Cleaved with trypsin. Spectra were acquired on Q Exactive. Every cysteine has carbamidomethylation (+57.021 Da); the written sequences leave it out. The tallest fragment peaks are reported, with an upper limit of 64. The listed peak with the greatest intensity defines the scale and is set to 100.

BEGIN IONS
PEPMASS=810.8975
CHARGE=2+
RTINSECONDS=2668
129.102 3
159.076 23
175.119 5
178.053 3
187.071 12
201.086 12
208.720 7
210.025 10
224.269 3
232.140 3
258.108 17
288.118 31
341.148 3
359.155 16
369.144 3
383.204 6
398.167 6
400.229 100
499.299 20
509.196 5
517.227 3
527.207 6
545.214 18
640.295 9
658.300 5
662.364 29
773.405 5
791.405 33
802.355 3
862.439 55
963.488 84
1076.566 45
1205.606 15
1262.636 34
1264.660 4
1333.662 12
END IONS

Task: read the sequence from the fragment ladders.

The precursor appears at m/z 810.8975 with charge 2+; its neutral mass is 1619.780 Da.

y series, C-terminal end first, starting from the mass of water plus a proton (19.018):
y1 175.119: +156.101 = R
y2 232.140: +57.021 = G
y4 400.229: +168.089 = perhaps A + P (order unknown)
y5 499.299: +99.070 = V
y6 662.364: +163.065 = Y
y7 791.405: +129.041 = E
y8 862.439: +71.034 = A
y9 963.488: +101.049 = T
y10 1076.566: +113.078 = L/I
y11 1205.606: +129.040 = E
y12 1262.636: +57.030 = G
y13 1333.662: +71.026 = A
What is left from the last y ion to MH+: 287.13 = perhaps M + R, or T + W (order unknown)

b series, N-terminal residue first, counted from a proton (1.007):
b2 159.076: +158.069 = perhaps A + S, or G + T (order unknown)
b3 288.118: +129.042 = E
b4 359.155: +71.037 = A
b6 545.214: +186.059 = perhaps A + D, or E + G (order unknown)
b7 658.300: +113.086 = L/I

So far the sequence reads {158.069}EAGELTAEYV{168.089}GR, with masses in place of the unread parts. Mass does not tell L from I, so L stands for either.

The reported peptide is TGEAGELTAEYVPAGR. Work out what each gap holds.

Gap 158.069 -> TG (158.069)
Gap 168.089 -> PA (168.090)
Total: 1619.779 Da calculated, 1619.780 Da from the precursor.

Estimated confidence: 0.99
Matched peaks: 159.076 = b2; 175.119 = y1; 187.071 = GE internal; 201.086 = EA internal; 232.140 = y2; 258.108 = GEA internal; 288.118 = b3; 341.148 = b4-H2O; 359.155 = b4; 383.204 = y4-NH3; 398.167 = b5-H2O; 400.229 = y4; 499.299 = y5; 517.227 = a6; 527.207 = b6-H2O; 545.214 = b6; 640.295 = b7-H2O; 658.300 = b7; 662.364 = y6; 791.405 = y7; 862.439 = y8; 963.488 = y9; 1076.566 = y10; 1205.606 = y11; 1262.636 = y12; 1333.662 = y13